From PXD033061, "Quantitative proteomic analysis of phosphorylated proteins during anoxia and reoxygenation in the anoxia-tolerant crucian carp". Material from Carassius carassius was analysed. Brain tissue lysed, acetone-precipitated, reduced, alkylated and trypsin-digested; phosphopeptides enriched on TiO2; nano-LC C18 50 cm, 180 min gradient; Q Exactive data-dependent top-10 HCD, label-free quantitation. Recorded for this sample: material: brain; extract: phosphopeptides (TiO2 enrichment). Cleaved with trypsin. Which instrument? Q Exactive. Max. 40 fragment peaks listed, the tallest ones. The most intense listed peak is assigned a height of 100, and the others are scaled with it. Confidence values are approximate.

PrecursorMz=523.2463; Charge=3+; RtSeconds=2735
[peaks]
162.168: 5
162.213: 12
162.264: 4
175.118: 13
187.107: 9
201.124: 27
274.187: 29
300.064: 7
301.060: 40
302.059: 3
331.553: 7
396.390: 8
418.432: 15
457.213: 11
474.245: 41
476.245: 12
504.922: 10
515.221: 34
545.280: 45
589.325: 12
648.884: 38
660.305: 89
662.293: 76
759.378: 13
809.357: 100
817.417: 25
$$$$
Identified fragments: y1+ +R at 175.118, y4+ +NGQ at 474.245, y5+ +A at 545.280, y6+ +D at 660.305, y7+ +V at 759.378, b4+ at 515.221, b5+ +F at 662.293, b6+ +F at 809.357, y4-NH3+ at 457.213
What it could be:
- NREDFFVDANGQR (confidence 0.99)
PTMs: none | Theoretical neutral mass: 1566.7175 Da | Intensity explained: 62% | From protein: long-chain-fatty-acid--CoA ligase (LOC113046219, A0A6P6JSV0) | Location: 537-549 | Order not fixed by the main ion series: N1-D4, N10-Q12